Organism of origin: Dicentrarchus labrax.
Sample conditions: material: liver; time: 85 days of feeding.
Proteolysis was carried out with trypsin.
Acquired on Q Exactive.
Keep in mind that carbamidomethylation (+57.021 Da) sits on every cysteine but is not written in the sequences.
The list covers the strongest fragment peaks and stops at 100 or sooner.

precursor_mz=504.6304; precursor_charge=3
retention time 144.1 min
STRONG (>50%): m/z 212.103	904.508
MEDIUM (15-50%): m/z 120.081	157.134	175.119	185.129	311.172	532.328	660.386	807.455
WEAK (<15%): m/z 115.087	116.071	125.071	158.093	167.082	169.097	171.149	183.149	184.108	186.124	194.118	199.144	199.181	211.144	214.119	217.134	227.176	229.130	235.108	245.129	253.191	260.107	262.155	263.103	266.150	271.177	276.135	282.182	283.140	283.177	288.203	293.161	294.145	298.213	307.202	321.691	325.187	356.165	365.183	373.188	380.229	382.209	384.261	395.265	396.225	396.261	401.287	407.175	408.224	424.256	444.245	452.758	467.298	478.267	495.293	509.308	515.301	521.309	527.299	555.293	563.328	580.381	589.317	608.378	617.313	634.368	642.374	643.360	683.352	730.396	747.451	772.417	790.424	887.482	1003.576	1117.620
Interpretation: ALIPNVPFQMLLR (confidence 99%)
Chemical formula: C71H118N18O16S
Bonds covered: 11 of 12
Protein match: Pyruvate carboxylase (LOC127379184, A0A8C4HME9)
Location: 650-662
Peak identities:
m/z 212.103: PN internal
m/z 904.508: y7
m/z 157.134: a2
m/z 185.129: b2
m/z 311.172: PNV internal
m/z 532.328: y4
m/z 660.386: y5
m/z 807.455: y6
m/z 120.081: imm. F
m/z 175.119: y1
m/z 401.287: y3
m/z 373.188: PFQ internal
m/z 217.134: PF-CO internal
m/z 184.108: PN-CO internal
m/z 643.360: y5-NH3
m/z 288.203: y2
m/z 1003.576: y8
m/z 608.378: b6
m/z 245.129: PF internal
m/z 1117.620: y9
m/z 887.482: y7-NH3
m/z 424.256: IPNV internal
m/z 452.758: y7^2
m/z 298.213: b3
m/z 271.177: y2-NH3
m/z 325.187: IPN internal
m/z 186.124: NV-CO internal
m/z 408.224: PNVP internal
m/z 617.313: PFQML internal
m/z 158.093: y1-NH3
m/z 555.293: PNVPF internal
m/z 276.135: FQ internal
m/z 199.181: LI-CO internal
m/z 509.308: b5
m/z 260.107: QM internal
m/z 790.424: y6-NH3
m/z 683.352: PNVPFQ internal
m/z 515.301: y4-NH3
m/z 580.381: a6
m/z 384.261: y3-NH3
m/z 730.396: PFQMLL internal
m/z 227.176: LI internal
m/z 214.119: NV internal
m/z 407.175: FQM internal
m/z 183.149: IP-CO internal
m/z 211.144: IP internal
m/z 395.265: b4
m/z 444.245: y7-NH3^2